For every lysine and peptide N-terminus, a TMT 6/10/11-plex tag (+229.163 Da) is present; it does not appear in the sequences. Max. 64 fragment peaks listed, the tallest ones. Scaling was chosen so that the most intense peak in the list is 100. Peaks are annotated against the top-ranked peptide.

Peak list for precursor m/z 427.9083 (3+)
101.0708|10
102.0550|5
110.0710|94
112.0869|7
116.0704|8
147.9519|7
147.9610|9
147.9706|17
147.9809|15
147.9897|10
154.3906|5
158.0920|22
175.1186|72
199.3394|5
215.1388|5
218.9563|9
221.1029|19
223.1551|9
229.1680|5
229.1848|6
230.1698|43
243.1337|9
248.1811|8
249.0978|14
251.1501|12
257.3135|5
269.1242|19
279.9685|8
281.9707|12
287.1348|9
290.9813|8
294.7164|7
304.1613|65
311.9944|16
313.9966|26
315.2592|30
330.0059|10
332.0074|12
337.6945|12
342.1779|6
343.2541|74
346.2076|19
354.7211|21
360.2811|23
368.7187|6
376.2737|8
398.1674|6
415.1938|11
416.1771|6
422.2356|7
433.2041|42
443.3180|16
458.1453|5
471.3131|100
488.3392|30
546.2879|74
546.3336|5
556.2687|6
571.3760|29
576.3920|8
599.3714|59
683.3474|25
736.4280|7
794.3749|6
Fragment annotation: 175.1186 = y1 +R, 304.1613 = y2 +E, 433.2041 = y3 +E, 546.2879 = y4 +L, 683.3474 = y5 +H, 342.1779 = y5++, 343.2541 = b1 +L, 471.3131 = b2 +Q, 599.3714 = b3 +Q, 736.4280 = b4 +H, 368.7187 = b4++, 158.0920 = y1-NH3, 287.1348 = y2-NH3, 415.1938 = y3-H2O, 416.1771 = y3-NH3, 794.3749 = y6-NH3, 315.2592 = a1, 443.3180 = a2, 571.3760 = a3, 422.2356 = precursor-NH3+++, 215.1388 = internal LE-CO, 223.1551 = internal HL-CO, 243.1337 = internal LE, 251.1501 = internal HL, 101.0708 = Q immonium, 102.0550 = E immonium, 110.0710 = H immonium, 112.0869 = R-NH3 immonium, 230.1698 = cleaved tag
Peptide matches:
#1 LQQHLEER (confidence 99%)
Modified residues: only the fixed ones
Explained intensity: 68%
Bond coverage: 7 of 7
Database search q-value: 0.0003
Protein match: Thyroid hormone receptor interactor 10 (TRIP10, A0A8C0Z5V5)
Residues: 403-410
Species: Canis lupus
Observed mass: 1280.703 Da
Residues whose order the peaks leave open: none

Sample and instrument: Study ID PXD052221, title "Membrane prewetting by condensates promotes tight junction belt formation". Sample species: Canis lupus familiaris. Sample conditions: strain: MDCK-II. Proteins were cut into peptides with trypsin. MS used: Orbitrap Fusion Lumos.